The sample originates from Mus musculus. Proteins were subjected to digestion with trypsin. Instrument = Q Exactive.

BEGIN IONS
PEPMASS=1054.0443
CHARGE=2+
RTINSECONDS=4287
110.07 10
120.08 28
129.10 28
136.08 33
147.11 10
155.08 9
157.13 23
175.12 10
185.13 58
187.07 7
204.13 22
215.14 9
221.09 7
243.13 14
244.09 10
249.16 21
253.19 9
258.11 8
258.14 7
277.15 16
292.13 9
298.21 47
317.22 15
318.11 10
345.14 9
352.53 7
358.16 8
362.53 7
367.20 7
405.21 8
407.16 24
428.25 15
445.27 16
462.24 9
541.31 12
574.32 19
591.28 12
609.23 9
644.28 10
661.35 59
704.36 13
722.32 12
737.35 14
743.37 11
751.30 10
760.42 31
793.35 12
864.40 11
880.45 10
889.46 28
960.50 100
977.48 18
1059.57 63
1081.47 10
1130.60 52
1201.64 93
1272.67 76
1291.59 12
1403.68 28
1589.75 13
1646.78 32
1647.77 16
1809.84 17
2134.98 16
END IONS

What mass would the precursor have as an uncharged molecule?
With 1.00728 as the proton mass, (m/z − 1.00728) × 2 = 2106.074 Da.

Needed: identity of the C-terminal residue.
Lysine (K)

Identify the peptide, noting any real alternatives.
ALIYGGEMAAAVAEVSEQLGK [99%]

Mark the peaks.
{"147.11": "y1 +K", "204.13": "y2 +G", "317.22": "y3 +L", "445.27": "y4 +Q", "574.32": "y5 +E", "661.35": "y6 +S", "760.42": "y7 +V", "889.46": "y8 +E", "960.50": "y9 +A", "1059.57": "y10 +V", "1130.60": "y11 +A", "1201.64": "y12 +A", "1272.67": "y13 +A", "1646.78": "y17", "1809.84": "y18 +Y", "185.13": "b2 +AL", "298.21": "b3 +I", "704.36": "b7", "977.48": "b10 +MAA", "129.10": "y1-H2O", "428.25": "y4-NH3", "157.13": "a2", "187.07": "internal GE", "221.09": "internal YG", "244.09": "internal GGE", "249.16": "internal IY-CO", "258.11": "internal EQ", "277.15": "internal IY", "318.11": "internal GEM", "345.14": "internal SEQ", "407.16": "internal YGGE", "136.08": "imm Y"}

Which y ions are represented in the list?
y1, y2, y3, y4, y5, y6, y7, y8, y9, y10, y11, y12, y13, y17 and y18.